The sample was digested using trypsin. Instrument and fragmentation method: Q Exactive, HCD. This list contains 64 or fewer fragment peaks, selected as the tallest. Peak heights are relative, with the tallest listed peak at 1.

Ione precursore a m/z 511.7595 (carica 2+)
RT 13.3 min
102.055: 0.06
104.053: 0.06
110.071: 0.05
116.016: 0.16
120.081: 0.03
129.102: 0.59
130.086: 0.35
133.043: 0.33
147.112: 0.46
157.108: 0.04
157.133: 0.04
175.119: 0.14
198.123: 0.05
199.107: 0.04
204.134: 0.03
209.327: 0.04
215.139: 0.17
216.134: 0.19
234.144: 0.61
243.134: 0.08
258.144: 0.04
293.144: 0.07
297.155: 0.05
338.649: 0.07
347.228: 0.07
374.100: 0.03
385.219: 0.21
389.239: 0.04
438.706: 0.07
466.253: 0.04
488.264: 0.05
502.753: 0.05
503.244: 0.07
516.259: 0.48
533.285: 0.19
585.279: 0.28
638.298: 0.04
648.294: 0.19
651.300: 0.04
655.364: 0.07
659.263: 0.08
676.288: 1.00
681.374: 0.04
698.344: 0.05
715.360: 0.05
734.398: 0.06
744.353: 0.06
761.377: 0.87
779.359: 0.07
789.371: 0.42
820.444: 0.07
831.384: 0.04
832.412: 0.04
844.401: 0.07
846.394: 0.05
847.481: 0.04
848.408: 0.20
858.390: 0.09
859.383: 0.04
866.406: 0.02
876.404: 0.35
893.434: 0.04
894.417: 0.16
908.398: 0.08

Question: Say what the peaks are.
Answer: 102.055 = Imm-E | 104.053 = Imm-M | 129.102 = y1-H2O | 130.086 = y1-NH3 | 133.043 = Imm-C(cam) | 147.112 = y1 | 216.134 = y2-H2O | 234.144 = y2 | 338.649 = b5^2 | 347.228 = y3 | 385.219 = b3 | 438.706 = b7^2 | 488.264 = a4 | 502.753 = prec-H2O^2 | 503.244 = prec-NH3^2 | 516.259 = b4 | 638.298 = y5 | 648.294 = a5 | 659.263 = b5-NH3 | 676.288 = b5 | 761.377 = a6 | 789.371 = b6 | 848.408 = a7 | 858.390 = b7-H2O | 859.383 = b7-NH3 | 866.406 = y7 | 876.404 = b7

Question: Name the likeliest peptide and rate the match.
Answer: RVEMC[Carbamidomethyl]ISK (prob. 99%)